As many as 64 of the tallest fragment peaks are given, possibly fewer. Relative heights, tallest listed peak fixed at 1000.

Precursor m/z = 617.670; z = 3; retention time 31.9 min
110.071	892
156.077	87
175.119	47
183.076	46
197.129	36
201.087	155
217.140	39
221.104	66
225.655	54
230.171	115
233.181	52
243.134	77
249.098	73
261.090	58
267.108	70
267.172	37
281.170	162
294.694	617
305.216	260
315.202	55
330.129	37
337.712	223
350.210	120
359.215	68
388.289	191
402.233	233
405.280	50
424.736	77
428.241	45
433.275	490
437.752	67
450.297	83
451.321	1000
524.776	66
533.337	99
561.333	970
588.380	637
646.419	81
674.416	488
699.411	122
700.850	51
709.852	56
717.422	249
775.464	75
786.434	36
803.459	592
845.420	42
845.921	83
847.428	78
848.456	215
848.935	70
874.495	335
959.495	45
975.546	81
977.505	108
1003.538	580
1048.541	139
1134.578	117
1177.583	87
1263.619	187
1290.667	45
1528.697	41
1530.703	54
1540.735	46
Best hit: (tmtpro)-QQLEAEMEHK(tmtpro)
Probability: 0.99
Next best: n/a
Chemical formula: C67[13C]14H133N17[15N]4O25S
Explained intensity: 82%
Backbone bonds with an ion: 9 of 9
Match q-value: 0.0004
Source protein: Calmodulin-regulated spectrin-associated protein 2 (CAMSAP2, Q08AD1)
Taxon: Homo sapiens
Residues the ladder does not order: none
Fragment assignments: 451.321: y1; 561.333: b2; 110.071: imm H; 588.380: y2; 294.694: y2²⁺; 803.459: b4; 1003.538: b6; 433.275: b1; 674.416: b3; 874.495: b5; 305.216: cleaved tag; 717.422: y3; 848.456: y4; 1263.619: b8; 201.087: int EA; 1048.541: y6; 699.411: y3-H2O; 350.210: y3-H2O²⁺; 1134.578: b7; 977.505: y5; 533.337: a2; 1177.583: y7; 646.419: a3; 975.546: a6; 424.736: y4²⁺; 243.134: int LE; 775.464: a4; 249.098: int EH-H2O; 267.108: int EH; 359.215: y3²⁺; 524.776: y6²⁺; 261.090: int EM; 700.850: b9²⁺; 405.280: a1; 183.076: int EA-H2O; 959.495: y5-H2O; 1290.667: y8; 330.129: int EAE; 786.434: b4-NH3

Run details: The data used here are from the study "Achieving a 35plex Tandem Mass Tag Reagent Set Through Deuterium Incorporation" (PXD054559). Source species: Homo sapiens. Sample details: material: cells. Proteins were subjected to digestion with trypsin. Fragmented using HCD.